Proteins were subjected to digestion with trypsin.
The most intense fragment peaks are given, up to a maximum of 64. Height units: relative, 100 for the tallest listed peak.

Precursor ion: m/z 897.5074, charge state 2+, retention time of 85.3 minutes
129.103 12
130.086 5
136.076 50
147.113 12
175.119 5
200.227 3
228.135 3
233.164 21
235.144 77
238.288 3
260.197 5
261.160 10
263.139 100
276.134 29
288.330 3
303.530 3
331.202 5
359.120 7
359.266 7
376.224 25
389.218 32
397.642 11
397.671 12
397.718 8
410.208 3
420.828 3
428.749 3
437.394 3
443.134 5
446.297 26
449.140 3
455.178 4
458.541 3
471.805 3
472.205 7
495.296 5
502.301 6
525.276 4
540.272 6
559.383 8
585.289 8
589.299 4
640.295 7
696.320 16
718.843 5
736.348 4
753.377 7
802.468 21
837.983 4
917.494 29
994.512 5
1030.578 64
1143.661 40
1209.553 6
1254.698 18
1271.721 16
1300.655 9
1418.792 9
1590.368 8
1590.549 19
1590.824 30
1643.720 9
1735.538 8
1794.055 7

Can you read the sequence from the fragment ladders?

The precursor's neutral mass is 1793.000 Da, given m/z 897.5074 and charge 2+.

For the y series, read from the C-terminus and start from water plus a proton (19.018):
y1 147.113: +128.095 = K
y2 260.197: +113.084 = L/I
y3 359.266: +99.069 = V
y4 446.297: +87.031 = S
y5 559.383: +113.086 = L/I
y7 802.468: +243.085 = maybe D + Q, or E + N, or G + W; order not shown
y8 917.494: +115.026 = D
y9 1030.578: +113.084 = L/I
y10 1143.661: +113.083 = L/I
y11 1271.721: +128.060 = Q
y12 1418.792: +147.071 = F
Last y ion to whole peptide (MH+): 375.22 = a gap, left open

b-ion ladder, read starting at the N-terminus, from a single proton (1.007):
b2 263.139: +262.132 = maybe V + Y; order not shown
b3 376.224: +113.085 = L/I

Together the steps give (262.132 Da)LFQLLD(243.085 Da)LSVLK, with each open stretch written as its mass. I and L are not distinguished.

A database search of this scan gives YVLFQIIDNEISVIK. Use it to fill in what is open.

The gap of 262.132 is YV, calculated 262.132.
The gap of 243.085 is NE, calculated 243.086.
Calculated mass 1792.997 Da; observed 1793.000 Da.

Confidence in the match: 99%
Peak identities: y1-H2O at 129.103, y1-NH3 at 130.086, imm Y at 136.076, y1 at 147.113, int. LF-CO at 233.164, a2 at 235.144, y2 at 260.197, int. LF at 261.160, b2 at 263.139, int. FQ at 276.134, int. DNE at 359.120, y3 at 359.266, b3 at 376.224, int. LFQ at 389.218, y4 at 446.297, int. IDNE at 472.205, int. LFQI at 502.301, y5 at 559.383, y7 at 802.468, y8 at 917.494, y9 at 1030.578, y10 at 1143.661, y11-NH3 at 1254.698, y11 at 1271.721, y12 at 1418.792